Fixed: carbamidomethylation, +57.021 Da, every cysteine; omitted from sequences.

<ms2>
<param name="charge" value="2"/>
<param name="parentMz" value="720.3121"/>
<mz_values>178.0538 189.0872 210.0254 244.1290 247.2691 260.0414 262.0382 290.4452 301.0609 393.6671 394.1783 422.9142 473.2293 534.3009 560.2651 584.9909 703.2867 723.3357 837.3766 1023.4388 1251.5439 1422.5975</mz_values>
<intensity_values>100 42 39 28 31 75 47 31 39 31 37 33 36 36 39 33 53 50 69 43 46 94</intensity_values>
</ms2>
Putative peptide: STNNWNYSGPGDK (very strong)
PTMs: none
Calculated mass: 1438.6113 Da
Error: -1.2 ppm
Intensity explained: 34%
Bonds covered: 6 of 12
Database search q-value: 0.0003
Protein's organism: Homo sapiens
Precursor neutral mass: 1438.610 Da
Order not fixed by the main ion series: S1-T2, G9-K13
Matched peaks: y8 (837.3766), y7 (723.3357), y11 (1251.5439), y9 (1023.4388), b2 (189.0872), y6 (560.2651), y5 (473.2293), y2-H2O (244.1290)

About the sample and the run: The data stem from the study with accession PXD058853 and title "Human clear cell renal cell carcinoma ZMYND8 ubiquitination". Sampled organism(s): Homo sapiens. Peptides were produced with trypsin as the protease. Spectrometer: LTQ Orbitrap Elite. Fragments with a clear isotope pattern were recalculated as singly charged ions.